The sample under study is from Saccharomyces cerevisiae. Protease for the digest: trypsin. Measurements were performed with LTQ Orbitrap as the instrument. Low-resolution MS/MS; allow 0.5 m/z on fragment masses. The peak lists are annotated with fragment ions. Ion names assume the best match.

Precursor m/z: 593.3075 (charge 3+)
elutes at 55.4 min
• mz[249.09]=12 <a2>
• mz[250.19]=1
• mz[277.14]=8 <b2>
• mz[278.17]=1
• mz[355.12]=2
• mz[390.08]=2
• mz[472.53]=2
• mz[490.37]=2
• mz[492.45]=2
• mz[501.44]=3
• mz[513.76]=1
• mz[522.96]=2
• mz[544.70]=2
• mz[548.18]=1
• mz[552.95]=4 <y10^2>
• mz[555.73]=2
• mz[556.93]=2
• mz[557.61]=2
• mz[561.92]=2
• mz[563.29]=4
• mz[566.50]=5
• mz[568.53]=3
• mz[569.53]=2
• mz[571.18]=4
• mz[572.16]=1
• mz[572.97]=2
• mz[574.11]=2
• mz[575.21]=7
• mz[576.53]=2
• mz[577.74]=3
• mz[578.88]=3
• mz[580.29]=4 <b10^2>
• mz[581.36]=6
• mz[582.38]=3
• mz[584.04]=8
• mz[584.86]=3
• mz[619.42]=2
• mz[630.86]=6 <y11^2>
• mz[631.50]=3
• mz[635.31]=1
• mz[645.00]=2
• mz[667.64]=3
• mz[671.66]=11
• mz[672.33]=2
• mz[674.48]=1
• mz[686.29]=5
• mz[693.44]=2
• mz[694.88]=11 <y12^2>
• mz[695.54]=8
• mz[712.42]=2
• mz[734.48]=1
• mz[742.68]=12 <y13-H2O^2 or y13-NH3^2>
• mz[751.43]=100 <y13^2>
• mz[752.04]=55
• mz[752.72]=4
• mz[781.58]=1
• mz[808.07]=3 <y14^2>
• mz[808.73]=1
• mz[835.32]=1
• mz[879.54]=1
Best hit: YILQRPTATDEESVR 0.99
Modifications: none
Calculated mass: 1776.9006 Da
Precursor mass error: +0.0 ppm
Intensity explained: 45%
Cleavages seen: 6 of 14
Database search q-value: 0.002
Protein: Cop9 signalosome complex subunit 12 (CSN12, P47130)
Protein's organism: Saccharomyces cerevisiae
Order not fixed by the main ion series: P6-D10, E11-R15